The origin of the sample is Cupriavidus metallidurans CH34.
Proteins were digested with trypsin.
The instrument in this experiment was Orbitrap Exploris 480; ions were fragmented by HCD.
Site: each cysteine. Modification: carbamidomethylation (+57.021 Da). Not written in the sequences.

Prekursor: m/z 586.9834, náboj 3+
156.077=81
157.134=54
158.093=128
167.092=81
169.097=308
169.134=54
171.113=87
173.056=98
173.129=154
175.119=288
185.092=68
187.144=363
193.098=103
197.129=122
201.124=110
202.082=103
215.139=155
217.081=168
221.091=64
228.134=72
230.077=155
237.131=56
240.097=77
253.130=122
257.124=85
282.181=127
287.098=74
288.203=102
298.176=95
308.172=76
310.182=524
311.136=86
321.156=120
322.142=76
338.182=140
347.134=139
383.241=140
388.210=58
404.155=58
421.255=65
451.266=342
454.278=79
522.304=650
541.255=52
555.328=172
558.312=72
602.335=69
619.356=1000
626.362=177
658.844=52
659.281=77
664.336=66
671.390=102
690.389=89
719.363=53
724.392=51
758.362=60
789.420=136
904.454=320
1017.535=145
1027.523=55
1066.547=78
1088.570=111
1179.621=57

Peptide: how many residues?
16 residues long.

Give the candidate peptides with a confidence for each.
ITTVQQAIDYATAHVK
Probability: 0.99

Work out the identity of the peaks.
187.144	a2
904.454	y8
626.362	y6
555.328	y5
215.139	b2
1017.535	y9
383.241	y3
789.420	y7
197.129	b2-H2O
1088.570	y10
298.176	b3-H2O
454.278	y4
308.172	internal-AHV
664.336	y12-NH3 2+
724.392	b7-H2O

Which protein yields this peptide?
Acyl carrier protein (acpP, Q1LKM2), residues 63 to 78.